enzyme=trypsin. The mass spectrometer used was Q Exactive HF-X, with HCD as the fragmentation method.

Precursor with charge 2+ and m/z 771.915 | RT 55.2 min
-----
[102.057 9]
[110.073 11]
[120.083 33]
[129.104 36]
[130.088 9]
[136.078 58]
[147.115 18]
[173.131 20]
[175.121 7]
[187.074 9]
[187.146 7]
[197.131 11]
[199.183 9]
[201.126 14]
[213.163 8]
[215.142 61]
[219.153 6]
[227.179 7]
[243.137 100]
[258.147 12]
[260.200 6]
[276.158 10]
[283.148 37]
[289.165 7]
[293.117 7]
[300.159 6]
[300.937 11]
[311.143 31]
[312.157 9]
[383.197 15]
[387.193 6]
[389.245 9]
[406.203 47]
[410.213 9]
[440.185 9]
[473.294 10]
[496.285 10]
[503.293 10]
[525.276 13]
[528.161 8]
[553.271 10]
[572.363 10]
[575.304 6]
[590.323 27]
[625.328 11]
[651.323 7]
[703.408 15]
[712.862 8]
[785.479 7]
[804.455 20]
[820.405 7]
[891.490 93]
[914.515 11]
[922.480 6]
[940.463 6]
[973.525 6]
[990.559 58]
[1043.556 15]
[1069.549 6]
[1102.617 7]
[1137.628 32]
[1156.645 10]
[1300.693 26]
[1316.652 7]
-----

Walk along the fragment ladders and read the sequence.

The precursor ion (m/z 771.915, charge 2+) has a neutral mass of 1541.815 Da.

The y series goes from the C-terminus, and its starting value is water plus a proton (19.018):
y1 147.115: +128.097 = K
y2 276.158: +129.043 = E
y3 389.245: +113.087 = L/I
y4 503.293: +114.048 = N
y5 590.323: +87.030 = S
y6 703.408: +113.085 = L/I
y7 804.455: +101.047 = T
y8 891.490: +87.035 = S
y9 990.559: +99.069 = V
y10 1137.628: +147.069 = F
y11 1300.693: +163.065 = Y
Taking the last y ion from MH+ leaves 242.13 = a gap that fits E + L/I, or K + N (order open)

Starting from a proton (1.007), the b series reads from the N-terminus:
b2 243.137: +242.130 = a gap that fits E + L/I, or K + N (order open)
b3 406.203: +163.066 = Y
b4 553.271: +147.068 = F

These steps get as far as (242.130 Da)YFVSTLSNLEK, leaving the gaps open. Each L may be isoleucine.

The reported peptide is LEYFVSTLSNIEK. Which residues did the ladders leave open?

242.130 = LE (calculated 242.127)
Whole peptide: calculated 1541.798 Da, measured 1541.815.

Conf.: firm
Explained peaks:
ion	m/z
y1+	147.115
y2+	276.158
y3+	389.245
y4+	503.293
y5+	590.323
y6+	703.408
y7+	804.455
y8+	891.490
y9+	990.559
y10+	1137.628
y11+	1300.693
b2+	243.137
b3+	406.203
b4+	553.271
y1-H2O+	129.104
y1-NH3+	130.088
y2-H2O+	258.147
y9-NH3+	973.525
a2+	215.142
a4+	525.276
internal-LS-CO	173.131
internal-LS	201.126
internal-YF-CO	283.148
internal-EY	293.117
internal-YF	311.143
internal-YFV	410.213
internal-EYF	440.185
Imm-E	102.057
Imm-F	120.083
Imm-Y	136.078